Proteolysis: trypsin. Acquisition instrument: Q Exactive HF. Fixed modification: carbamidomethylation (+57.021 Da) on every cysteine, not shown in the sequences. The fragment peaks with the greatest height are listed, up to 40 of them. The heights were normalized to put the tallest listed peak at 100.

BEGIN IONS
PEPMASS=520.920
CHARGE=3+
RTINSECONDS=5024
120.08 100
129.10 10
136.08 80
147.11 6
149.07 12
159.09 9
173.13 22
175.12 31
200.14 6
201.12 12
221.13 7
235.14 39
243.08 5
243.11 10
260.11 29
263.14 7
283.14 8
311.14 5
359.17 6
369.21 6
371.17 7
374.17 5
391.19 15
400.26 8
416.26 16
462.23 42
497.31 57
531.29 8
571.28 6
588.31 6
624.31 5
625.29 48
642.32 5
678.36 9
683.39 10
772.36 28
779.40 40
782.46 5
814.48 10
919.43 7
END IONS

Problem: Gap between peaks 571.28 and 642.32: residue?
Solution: The gap is 71.04, which matches alanine (A), residue mass 71.04.

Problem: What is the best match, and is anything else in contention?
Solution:
1) TVNQQAFFYASER: 99%

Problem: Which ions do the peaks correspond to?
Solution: {"imm F": 120.08, "imm Y": 136.08, "a2": 173.13, "y1": 175.12, "b2": 201.12, "int NQ": 243.11, "int FY-CO": 283.14, "int FY": 311.14, "int NQQ": 371.17, "y3-NH3": 374.17, "y3": 391.19, "y4": 462.23, "b5": 571.28, "b6-H2O": 624.31, "y5": 625.29, "b6": 642.32, "y6": 772.36, "y7": 919.43}
Apparently also in the isolation window: YVTFDGLAR, 2+, precursor 521.27. Ions: b2 263.14, y4 416.26, y5 531.29, y6 678.36, y7 779.40